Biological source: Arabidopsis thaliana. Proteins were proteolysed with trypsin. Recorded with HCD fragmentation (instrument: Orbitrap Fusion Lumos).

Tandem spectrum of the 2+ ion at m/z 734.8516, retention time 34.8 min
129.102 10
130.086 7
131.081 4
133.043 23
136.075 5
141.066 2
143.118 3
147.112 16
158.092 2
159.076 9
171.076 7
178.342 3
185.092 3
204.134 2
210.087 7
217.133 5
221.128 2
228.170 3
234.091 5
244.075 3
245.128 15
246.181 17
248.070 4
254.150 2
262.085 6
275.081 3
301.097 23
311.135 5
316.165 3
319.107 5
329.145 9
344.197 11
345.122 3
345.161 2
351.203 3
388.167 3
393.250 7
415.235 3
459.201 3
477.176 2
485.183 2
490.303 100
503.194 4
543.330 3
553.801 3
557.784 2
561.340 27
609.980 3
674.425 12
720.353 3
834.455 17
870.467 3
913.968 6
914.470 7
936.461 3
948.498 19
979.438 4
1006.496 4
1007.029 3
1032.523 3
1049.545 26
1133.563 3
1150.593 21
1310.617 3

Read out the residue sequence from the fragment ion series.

Since the precursor at m/z 734.8516 has charge 2+, its neutral mass is 1467.689 Da.

y series | from C-terminus | start H2O + H+ (19.018):
y1 147.112: +128.094 = K
y2 246.181: +99.069 = V
y3 393.250: +147.069 = F
y4 490.303: +97.053 = P
y5 561.340: +71.037 = A
y6 674.425: +113.085 = L/I
y7 834.455: +160.030 = C(+57.02)
y8 948.498: +114.043 = N
y9 1049.545: +101.047 = T
y10 1150.593: +101.048 = T
y11 1310.617: +160.024 = C(+57.02)
From the end of the y ladder to the whole peptide (MH+): 158.08 = perhaps A + S, or G + T (order unknown)

From the N-terminus, the b series, with one proton (1.007) as its origin:
b2 159.076: +158.069 = perhaps A + S, or G + T (order unknown)
b3 319.107: +160.031 = C(+57.02)

Combined: [158.069 Da]C[Carbamidomethyl]TTNC[Carbamidomethyl]LAPFVK. These steps give only the mass of each gap. I and L are not distinguished.

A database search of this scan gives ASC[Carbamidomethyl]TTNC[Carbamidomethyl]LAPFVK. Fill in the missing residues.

AS accounts for the 158.069 gap (calc. 158.069).
Its calculated mass is 1467.685 Da, and the precursor gives 1467.689.

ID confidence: almost certain, 99%
Ions assigned: 147.112 -> y1, 246.181 -> y2, 393.250 -> y3, 490.303 -> y4, 561.340 -> y5, 674.425 -> y6, 834.455 -> y7, 948.498 -> y8, 1049.545 -> y9, 1150.593 -> y10, 1310.617 -> y11, 159.076 -> b2, 319.107 -> b3, 129.102 -> y1-H2O, 130.086 -> y1-NH3, 228.170 -> y2-H2O, 1032.523 -> y9-NH3, 1133.563 -> y10-NH3, 141.066 -> b2-H2O, 301.097 -> b3-H2O, 503.194 -> b5-H2O, 131.081 -> a2, 217.133 -> int(PF-CO), 234.091 -> int(C[Carbamidomethyl]T-CO), 244.075 -> int(C[Carbamidomethyl]T-H2O), 245.128 -> int(PF), 248.070 -> int(SC[Carbamidomethyl]), 262.085 -> int(C[Carbamidomethyl]T), 275.081 -> int(NC[Carbamidomethyl]), 316.165 -> int(APF), 344.197 -> int(PFV), 345.161 -> int(C[Carbamidomethyl]LA), 388.167 -> int(NC[Carbamidomethyl]L), 415.235 -> int(APFV), 459.201 -> int(NC[Carbamidomethyl]LA), 477.176 -> int(C[Carbamidomethyl]TTN), 133.043 -> immonium C(cam)